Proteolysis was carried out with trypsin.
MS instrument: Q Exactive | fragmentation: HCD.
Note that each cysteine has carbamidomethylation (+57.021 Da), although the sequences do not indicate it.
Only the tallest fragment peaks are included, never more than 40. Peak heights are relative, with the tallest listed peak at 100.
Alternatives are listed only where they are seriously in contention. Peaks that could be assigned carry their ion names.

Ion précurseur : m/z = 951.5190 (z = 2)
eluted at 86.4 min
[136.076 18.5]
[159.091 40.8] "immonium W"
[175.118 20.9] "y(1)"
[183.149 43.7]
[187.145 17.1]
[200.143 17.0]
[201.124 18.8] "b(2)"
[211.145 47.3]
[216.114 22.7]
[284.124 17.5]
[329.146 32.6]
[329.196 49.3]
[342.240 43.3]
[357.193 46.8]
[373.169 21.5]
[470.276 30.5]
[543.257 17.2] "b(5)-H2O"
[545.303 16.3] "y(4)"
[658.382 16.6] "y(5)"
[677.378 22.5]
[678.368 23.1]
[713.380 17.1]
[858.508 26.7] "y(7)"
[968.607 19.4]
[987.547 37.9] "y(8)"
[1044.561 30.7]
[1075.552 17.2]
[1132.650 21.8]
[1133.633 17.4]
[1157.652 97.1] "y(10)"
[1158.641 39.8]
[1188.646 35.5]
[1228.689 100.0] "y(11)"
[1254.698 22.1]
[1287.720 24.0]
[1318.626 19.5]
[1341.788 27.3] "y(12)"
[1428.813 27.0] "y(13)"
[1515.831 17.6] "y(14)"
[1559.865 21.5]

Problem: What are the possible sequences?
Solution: VTWSSIAGLESLIQELR
Est. probability: 99%

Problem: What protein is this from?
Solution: AAA+ ATPase domain-containing protein (PSYICH_LOCUS6065, A0A9P0G7K1), residues 88 to 104.

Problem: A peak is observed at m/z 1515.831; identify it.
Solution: m/z 1515.831 is labelled y(14), which refers to the last 14 residues (SSIAGLESLIQELR), charge 1+.

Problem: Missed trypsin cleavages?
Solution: Zero.

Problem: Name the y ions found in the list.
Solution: y1, y4, y5, y7, y8, y10, y11, y12, y13 and y14.